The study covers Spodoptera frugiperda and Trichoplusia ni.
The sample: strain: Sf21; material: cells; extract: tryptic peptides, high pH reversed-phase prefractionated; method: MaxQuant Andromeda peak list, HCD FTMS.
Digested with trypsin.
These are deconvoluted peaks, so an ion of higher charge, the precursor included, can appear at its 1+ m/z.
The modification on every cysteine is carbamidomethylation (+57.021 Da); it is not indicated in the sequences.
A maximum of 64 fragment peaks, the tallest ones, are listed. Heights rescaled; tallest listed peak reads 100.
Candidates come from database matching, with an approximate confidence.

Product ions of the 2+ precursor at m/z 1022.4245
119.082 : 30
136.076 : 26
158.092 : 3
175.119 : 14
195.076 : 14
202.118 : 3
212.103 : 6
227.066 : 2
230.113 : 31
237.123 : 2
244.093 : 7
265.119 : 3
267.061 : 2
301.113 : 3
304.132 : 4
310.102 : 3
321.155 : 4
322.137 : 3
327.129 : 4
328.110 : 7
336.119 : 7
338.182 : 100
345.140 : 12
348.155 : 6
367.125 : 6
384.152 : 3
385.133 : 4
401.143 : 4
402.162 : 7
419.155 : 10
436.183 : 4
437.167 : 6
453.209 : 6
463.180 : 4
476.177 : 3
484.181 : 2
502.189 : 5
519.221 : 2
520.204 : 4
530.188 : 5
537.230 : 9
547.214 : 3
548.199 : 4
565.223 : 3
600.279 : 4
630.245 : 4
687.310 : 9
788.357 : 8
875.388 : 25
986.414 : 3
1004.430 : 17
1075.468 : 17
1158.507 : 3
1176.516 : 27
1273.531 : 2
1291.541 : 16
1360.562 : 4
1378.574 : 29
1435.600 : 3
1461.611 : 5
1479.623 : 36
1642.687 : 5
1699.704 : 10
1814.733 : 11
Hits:
#1 TQDGYTSDTAESTSFDYR, probability 0.99
Modifications: none
Explained intensity: 81%
Backbone bonds with an ion: 16 of 17
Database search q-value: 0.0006
Protein's organism: Spodoptera frugiperda
Order not fixed by the main ion series: T1-Q2
Marked peaks:
ion	m/z
y(2)	338.182
y(13)	1479.623
b(2)	230.113
y(12)	1378.574
y(10)	1176.516
immonium Y	136.076
y(7)	875.388
y(8)	1004.430
y(9)	1075.468
y(11)	1291.541
y(1)	175.119
b(3)	345.140
y(16)	1814.733
y(15)	1699.704
y(5)	687.310
a(5)	537.230
y(6)	788.357
internal-DGY	336.119
b(4)	402.162
internal-QD	244.093
internal-DGYT	437.167
b(2)-H2O	212.103
y(3)	453.209
y(14)	1642.687
y(13)-H2O	1461.611
y(2)-NH3	321.155
b(4)-NH3	385.133
y(12)-H2O	1360.562
y(3)-NH3	436.183
b(3)-H2O	327.129
y(4)	600.279
b(5)-NH3	548.199
internal-YT	265.119
b(5)-H2O	547.214
y(8)-H2O	986.414
internal-GYT	322.137
a(2)	202.118
internal-QDG	301.113
y(1)-NH3	158.092
b(4)-H2O	384.152
y(10)-H2O	1158.507
b(5)	565.223
internal-YT-CO	237.123
y(11)-H2O	1273.531